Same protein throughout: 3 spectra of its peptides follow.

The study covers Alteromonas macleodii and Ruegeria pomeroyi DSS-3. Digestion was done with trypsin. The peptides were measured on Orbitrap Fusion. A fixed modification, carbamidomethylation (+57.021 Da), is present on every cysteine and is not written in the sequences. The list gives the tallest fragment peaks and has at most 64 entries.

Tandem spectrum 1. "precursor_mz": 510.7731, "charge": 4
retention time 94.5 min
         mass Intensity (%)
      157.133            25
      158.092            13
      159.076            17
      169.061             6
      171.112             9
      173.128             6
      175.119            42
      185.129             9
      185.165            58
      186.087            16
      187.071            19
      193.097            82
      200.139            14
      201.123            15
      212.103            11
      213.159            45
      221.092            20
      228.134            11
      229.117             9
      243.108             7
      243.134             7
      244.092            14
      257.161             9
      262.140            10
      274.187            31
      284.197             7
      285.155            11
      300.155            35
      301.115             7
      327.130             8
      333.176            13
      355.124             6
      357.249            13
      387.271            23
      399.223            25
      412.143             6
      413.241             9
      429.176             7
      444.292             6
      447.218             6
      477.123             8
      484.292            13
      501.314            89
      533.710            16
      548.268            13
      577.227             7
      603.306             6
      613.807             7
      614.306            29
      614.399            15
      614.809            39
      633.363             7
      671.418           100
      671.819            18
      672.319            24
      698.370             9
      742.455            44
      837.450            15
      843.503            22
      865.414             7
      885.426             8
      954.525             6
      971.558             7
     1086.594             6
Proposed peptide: VLADLEGANADQTAGINIVR
ID confidence: 99%
Peak annotations:
- 671.42: y6
- 501.31: y4
- 185.17: a2
- 213.16: b2
- 742.46: y7
- 175.12: y1
- 300.16: internal LAD
- 274.19: y2
- 399.22: b4
- 157.13: internal LA-CO
- 387.27: y3
- 843.50: y8
- 187.07: internal AD
- 159.08: internal AD-CO
- 186.09: internal AN
- 201.12: internal DL-CO
- 614.40: y5
- 244.09: internal DQ
- 200.14: internal IN-CO
- 484.29: y4-NH3
- 158.09: y1-NH3
- 228.13: internal IN
- 285.16: internal GIN
- 229.12: internal DL
- 413.24: internal LADL
- 698.37: b7
- 171.11: internal GI
- 257.16: y2-NH3
- 185.13: internal LA
- 243.11: internal GAN
- 301.12: internal NAD
- 243.13: internal LE
- 971.56: y9
- 284.20: b3
- 1086.59: y10

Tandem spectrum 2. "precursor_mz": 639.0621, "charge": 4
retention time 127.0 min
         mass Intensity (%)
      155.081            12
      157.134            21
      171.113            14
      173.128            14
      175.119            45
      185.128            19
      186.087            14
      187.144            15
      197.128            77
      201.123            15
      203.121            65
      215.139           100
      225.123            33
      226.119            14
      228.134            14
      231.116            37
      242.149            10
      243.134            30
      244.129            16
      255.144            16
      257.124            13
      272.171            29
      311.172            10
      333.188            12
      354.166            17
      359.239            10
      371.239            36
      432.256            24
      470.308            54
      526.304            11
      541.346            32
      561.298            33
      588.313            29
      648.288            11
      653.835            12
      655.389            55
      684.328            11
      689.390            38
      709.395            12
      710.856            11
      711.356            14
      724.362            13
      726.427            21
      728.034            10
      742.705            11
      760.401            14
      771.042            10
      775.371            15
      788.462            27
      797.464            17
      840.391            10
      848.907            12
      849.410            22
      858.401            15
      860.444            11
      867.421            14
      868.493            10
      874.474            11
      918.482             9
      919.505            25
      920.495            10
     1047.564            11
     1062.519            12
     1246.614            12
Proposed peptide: EIELEDKFENMGAQMVKEVASR
ID confidence: 99%
Peak annotations:
- 215.14: a2
- 175.12: y1
- 689.39: y6
- 561.30: y5
- 225.12: b2-H2O
- 243.13: b2
- 588.31: y11 2+
- 788.46: y7
- 919.51: y8
- 432.26: y4
- 849.41: y15 2+ iso1
- 354.17: b3-H2O
- 775.37: y14 2+
- 711.36: y13 2+ iso1
- 257.12: internal GAQ
- 333.19: y3
- 653.84: y12 2+
- 848.91: y15 2+
- 710.86: y13 2+
- 1047.56: y9
- 728.03: y19 3+
- 840.39: b7-NH3
- 771.04: y20 3+
Looks chimeric with: MVLTVKDMMAAANAVVPR (3+, m/z 639.68): b2 231.12, y2 272.17, y3 371.24, y4 470.31, y5 541.35, y6 655.39, y7 726.43, y8 797.46, y9 868.49, b8 918.48

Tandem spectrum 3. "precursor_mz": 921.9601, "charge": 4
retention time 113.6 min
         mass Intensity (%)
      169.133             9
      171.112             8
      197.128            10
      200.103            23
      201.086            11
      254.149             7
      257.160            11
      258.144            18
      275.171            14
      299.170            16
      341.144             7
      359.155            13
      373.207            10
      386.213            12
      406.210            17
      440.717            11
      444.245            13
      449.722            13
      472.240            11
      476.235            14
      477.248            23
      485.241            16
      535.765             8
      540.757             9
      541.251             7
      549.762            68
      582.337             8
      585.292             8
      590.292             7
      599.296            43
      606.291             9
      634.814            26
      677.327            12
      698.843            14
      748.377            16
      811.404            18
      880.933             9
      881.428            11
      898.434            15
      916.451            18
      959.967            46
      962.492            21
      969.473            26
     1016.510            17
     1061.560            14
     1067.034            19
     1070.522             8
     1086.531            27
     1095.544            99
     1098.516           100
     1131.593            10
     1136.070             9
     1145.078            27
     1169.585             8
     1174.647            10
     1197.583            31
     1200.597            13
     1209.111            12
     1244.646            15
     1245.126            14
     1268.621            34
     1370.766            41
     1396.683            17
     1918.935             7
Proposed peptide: AASRPVNDSAEVAQVGTISANGESEIGRQIAEAMQK
ID confidence: 99%
Peak annotations:
- 1098.52: b11
- 1095.54: y21 2+
- 549.76: b11 2+
- 959.97: y18 2+
- 599.30: b12 2+
- 1268.62: b13
- 1197.58: b12
- 1145.08: y22 2+
- 1086.53: y21-H2O 2+
- 969.47: b10
- 634.81: b13 2+
- 477.25: y4
- 200.10: internal AQ
- 1067.03: y20 2+
- 258.14: y2-NH3
- 916.45: y17 2+
- 811.40: b8
- 1396.68: b14
- 1016.51: y19 2+
- 406.21: y3
- 485.24: b10 2+
- 299.17: internal VAQ
- 748.38: b15 2+
- 898.43: b9
- 275.17: y2
- 476.24: b10-H2O 2+
- 698.84: b14 2+
- 1200.60: y23-NH3 2+
- 449.72: b9 2+
- 386.21: b4
- 677.33: y6
- 1209.11: y23 2+
- 440.72: b9-H2O 2+
- 201.09: internal AE
- 881.43: y16 2+ iso1
- 257.16: y2-H2O
- 1131.59: y10
- 197.13: internal PV
- 373.21: internal TISA
- 606.29: y5
- 169.13: internal PV-CO
- 1136.07: y22-H2O 2+
- 880.93: y16 2+
- 540.76: b11-H2O 2+
- 1070.52: a11
- 582.34: b6
- 171.11: internal VA
- 1169.59: a12
- 590.29: b12-H2O 2+
- 541.25: b11-NH3 2+
- 1918.94: y18

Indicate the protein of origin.
Chaperonin GroEL (groEL, Q5LV15, Ruegeria pomeroyi).

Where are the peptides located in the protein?
EIELEDKFENMGAQMVKEVASR (59-80), AASRPVNDSAEVAQVGTISANGESEIGRQIAEAMQK (133-168), VLADLEGANADQTAGINIVR (425-444).

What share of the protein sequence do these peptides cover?
The coverage comes to 78 of 546 residues, or 14%.